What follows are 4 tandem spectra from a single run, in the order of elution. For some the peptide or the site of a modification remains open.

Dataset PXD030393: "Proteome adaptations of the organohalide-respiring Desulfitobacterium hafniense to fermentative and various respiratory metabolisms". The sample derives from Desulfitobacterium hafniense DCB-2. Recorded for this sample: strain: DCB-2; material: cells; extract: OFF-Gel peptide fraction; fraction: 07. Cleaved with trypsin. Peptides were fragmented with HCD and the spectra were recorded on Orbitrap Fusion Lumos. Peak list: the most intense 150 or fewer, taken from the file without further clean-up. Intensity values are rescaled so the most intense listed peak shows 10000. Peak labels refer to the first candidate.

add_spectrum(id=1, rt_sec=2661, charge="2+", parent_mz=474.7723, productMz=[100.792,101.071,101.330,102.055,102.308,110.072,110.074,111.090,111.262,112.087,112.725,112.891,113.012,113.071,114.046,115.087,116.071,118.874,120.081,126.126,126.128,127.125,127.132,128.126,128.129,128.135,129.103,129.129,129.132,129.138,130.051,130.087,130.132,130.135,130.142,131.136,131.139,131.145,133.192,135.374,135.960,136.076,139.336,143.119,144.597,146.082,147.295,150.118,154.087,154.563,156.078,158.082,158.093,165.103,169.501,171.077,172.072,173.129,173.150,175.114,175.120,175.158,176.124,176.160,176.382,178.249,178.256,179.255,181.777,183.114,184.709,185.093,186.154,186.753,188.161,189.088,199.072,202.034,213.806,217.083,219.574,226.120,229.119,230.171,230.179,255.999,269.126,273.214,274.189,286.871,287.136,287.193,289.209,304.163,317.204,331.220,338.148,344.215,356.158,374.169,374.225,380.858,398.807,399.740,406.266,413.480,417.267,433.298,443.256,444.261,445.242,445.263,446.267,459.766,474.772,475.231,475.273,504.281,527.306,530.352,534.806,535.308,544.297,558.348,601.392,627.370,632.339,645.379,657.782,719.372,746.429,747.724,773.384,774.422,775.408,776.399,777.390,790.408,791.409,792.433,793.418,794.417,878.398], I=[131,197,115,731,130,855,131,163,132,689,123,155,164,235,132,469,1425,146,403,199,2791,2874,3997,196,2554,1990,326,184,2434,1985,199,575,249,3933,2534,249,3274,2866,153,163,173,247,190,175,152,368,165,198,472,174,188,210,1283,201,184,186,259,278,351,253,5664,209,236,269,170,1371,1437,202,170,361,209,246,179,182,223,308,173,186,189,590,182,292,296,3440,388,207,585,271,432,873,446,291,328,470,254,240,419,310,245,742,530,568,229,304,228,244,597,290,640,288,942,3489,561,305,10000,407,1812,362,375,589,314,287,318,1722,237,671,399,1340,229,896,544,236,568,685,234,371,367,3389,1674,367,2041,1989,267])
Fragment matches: 102.055 (E immonium) | 112.087 (R-NH3 immonium) | 126.126 (reporter ion) | 126.128 (reporter ion) | 127.125 (reporter ion) | 127.132 (reporter ion) | 128.126 (reporter ion) | 128.129 (reporter ion) | 128.135 (reporter ion) | 129.129 (reporter ion) | 129.132 (reporter ion) | 129.138 (reporter ion) | 130.132 (reporter ion) | 130.135 (reporter ion) | 130.142 (reporter ion) | 131.136 (reporter ion) | 131.139 (reporter ion) | 131.145 (reporter ion) | 158.093 (y1-NH3) | 175.120 (y1) | 176.124 (y1 13C) | 230.171 (cleaved tag) | 287.136 (y2-NH3) | 289.209 (a1) | 304.163 (y2) | 317.204 (b1) | 374.169 (y3-NH3) | 374.225 (b2) | 417.267 (a3) | 445.263 (b3) | 446.267 (b3 13C) | 474.772 (prec^2+) | 475.273 (prec^2+ 13C) | 504.281 (y4) | 530.352 (a4) | 558.348 (b4) | 627.370 (b5-H2O) | 632.339 (y6) | 645.379 (b5) | 746.429 (a6) | 774.422 (b6)
Candidate peptides:
- [TMT6plex]-SGAISER [95%]
Precursor error: +6.5 ppm
Precursor neutral mass: 947.530 Da

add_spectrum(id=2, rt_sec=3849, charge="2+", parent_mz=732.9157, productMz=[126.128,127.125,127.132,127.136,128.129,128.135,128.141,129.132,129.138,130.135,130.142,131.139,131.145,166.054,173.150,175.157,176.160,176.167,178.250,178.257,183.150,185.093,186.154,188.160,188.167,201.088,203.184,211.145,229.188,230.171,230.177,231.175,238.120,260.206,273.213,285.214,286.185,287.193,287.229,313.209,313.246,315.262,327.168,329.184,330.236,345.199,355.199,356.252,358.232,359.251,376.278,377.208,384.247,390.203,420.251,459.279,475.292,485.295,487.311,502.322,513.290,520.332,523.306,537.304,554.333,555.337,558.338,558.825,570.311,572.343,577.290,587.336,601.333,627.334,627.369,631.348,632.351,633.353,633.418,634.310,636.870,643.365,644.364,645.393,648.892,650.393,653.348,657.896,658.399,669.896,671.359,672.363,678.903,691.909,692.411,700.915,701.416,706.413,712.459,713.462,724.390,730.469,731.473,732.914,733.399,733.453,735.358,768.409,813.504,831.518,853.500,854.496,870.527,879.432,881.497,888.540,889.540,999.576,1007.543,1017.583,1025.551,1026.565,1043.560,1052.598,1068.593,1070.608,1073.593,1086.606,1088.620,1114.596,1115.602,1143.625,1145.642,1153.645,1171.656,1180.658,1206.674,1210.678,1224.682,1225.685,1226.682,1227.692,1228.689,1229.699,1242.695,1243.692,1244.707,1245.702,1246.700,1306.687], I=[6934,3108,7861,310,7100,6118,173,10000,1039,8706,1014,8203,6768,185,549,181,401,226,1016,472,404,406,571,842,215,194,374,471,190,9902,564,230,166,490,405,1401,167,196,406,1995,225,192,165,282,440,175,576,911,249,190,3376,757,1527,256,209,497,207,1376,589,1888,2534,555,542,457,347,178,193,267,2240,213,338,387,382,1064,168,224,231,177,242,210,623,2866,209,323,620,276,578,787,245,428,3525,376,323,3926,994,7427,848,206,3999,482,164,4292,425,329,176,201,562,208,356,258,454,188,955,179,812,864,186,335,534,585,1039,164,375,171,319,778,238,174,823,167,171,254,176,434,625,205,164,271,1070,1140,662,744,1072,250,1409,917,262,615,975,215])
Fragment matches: nothing assigned
Candidate peptides: not identified
Precursor neutral mass: 1463.817 Da

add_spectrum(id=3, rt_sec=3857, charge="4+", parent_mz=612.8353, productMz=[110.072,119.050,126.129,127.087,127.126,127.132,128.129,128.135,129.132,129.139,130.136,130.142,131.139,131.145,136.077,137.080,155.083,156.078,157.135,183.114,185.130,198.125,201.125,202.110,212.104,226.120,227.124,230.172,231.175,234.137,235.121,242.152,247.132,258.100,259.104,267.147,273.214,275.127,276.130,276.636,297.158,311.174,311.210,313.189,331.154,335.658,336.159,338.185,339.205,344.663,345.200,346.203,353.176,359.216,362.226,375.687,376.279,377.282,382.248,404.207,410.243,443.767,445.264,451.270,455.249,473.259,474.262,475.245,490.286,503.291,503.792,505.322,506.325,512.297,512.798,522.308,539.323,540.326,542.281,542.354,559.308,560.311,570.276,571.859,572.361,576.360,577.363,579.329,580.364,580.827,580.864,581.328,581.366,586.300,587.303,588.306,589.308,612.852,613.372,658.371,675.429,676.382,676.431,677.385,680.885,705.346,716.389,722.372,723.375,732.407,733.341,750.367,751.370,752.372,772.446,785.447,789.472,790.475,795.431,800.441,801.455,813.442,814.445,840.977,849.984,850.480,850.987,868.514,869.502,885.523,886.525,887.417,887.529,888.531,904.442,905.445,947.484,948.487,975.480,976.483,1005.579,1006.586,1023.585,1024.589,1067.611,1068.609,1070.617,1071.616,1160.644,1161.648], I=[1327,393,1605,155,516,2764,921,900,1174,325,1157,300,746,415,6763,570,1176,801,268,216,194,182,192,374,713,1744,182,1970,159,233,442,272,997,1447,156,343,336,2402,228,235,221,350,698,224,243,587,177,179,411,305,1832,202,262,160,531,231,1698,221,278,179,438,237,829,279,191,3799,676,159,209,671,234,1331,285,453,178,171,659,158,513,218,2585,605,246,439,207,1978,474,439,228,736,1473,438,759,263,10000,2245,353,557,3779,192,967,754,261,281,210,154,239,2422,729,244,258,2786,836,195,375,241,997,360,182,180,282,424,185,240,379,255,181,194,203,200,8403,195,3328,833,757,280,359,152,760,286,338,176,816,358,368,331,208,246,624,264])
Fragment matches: nothing assigned
Candidate peptides: unidentified
Precursor neutral mass: 2447.312 Da

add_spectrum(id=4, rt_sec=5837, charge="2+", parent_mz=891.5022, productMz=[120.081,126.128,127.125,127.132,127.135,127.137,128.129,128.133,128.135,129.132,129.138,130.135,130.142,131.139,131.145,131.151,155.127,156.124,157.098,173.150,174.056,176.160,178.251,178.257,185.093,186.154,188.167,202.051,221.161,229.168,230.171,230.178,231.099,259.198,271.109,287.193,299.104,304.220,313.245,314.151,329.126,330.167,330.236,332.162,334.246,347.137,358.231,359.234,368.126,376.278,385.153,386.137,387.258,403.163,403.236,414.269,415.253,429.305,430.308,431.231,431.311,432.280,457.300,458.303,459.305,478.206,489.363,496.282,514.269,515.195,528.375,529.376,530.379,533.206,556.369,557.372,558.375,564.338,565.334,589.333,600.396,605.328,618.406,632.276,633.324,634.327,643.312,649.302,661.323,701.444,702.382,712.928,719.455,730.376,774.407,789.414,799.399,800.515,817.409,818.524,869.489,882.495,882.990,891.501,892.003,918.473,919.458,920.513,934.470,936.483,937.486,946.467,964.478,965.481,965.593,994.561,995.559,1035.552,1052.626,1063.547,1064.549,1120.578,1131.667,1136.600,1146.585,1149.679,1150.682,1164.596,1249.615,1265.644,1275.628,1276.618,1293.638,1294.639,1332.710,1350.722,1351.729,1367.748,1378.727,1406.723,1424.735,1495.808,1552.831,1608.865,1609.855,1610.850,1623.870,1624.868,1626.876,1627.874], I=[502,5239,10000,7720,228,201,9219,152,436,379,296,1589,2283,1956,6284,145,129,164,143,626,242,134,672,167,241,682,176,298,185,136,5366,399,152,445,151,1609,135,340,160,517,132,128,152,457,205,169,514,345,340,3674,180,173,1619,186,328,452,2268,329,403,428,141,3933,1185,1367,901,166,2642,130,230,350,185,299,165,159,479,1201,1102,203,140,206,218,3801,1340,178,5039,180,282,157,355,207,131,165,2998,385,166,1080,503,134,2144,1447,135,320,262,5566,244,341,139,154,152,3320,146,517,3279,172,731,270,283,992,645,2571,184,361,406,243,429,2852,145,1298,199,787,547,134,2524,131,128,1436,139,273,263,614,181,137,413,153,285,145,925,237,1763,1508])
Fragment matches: 120.081 (F immonium) | 126.128 (reporter ion) | 127.125 (reporter ion) | 127.132 (reporter ion) | 127.135 (reporter ion) | 127.137 (reporter ion) | 128.129 (reporter ion) | 128.133 (reporter ion) | 128.135 (reporter ion) | 129.132 (reporter ion) | 129.138 (reporter ion) | 130.135 (reporter ion) | 130.142 (reporter ion) | 131.139 (reporter ion) | 131.145 (reporter ion) | 131.151 (reporter ion) | 157.098 (int(PS-CO)) | 185.093 (int(PS)) | 230.171 (cleaved tag) | 231.099 (int(TE)) | 259.198 (a1) | 287.193 (b1) | 314.151 (int(PSF-H2O)) | 330.167 (int(VTE)) | 332.162 (int(PSF)) | 347.137 (int(QW[Dioxidation])) | 376.278 (y1) | 385.153 (int(W[Dioxidation]PS-H2O)) | 387.258 (a2) | 403.163 (int(W[Dioxidation]PS)) | 415.253 (b2) | 431.231 (int(PSFV)) | 489.363 (y2) | 600.396 (y3-H2O) | 605.328 (a3) | 618.406 (y3) | 633.324 (b3) | 634.327 (b3 13C) | 661.323 (int(PSFVTE)) | 701.444 (y4-H2O) | 702.382 (a4) | 719.455 (y4) | 730.376 (b4) | 789.414 (a5) | 799.399 (b5-H2O) | 800.515 (y5-H2O) | 817.409 (b5) | 818.524 (y5) | 882.495 (prec-H2O^2+) | 882.990 (prec-H2O^2+ 13C) | 891.501 (prec^2+) | 892.003 (prec^2+ 13C) | 936.483 (a6) | 937.486 (a6 13C) | 946.467 (b6-H2O) | 964.478 (b6) | 965.481 (b6 13C) | 965.593 (y6) | 1035.552 (a7) | 1052.626 (y7) | 1063.547 (b7) | 1064.549 (b7 13C) | 1131.667 (y8-H2O) | 1136.600 (a8) | 1146.585 (b8-H2O) | 1149.679 (y8) | 1150.682 (y8 13C) | 1164.596 (b8) | 1265.644 (a9) | 1275.628 (b9-H2O) | 1293.638 (b9) | 1294.639 (b9 13C) | 1350.722 (y9-NH3) | 1351.729 (y9-NH3 13C) | 1367.748 (y9) | 1378.727 (a10) | 1406.723 (b10) | 1495.808 (y10)
Candidate peptides:
- [TMT6plex]-GQW[Dioxidation]PSFVTEIK[TMT6plex] [90%]
Precursor error: +7.5 ppm
Precursor neutral mass: 1780.990 Da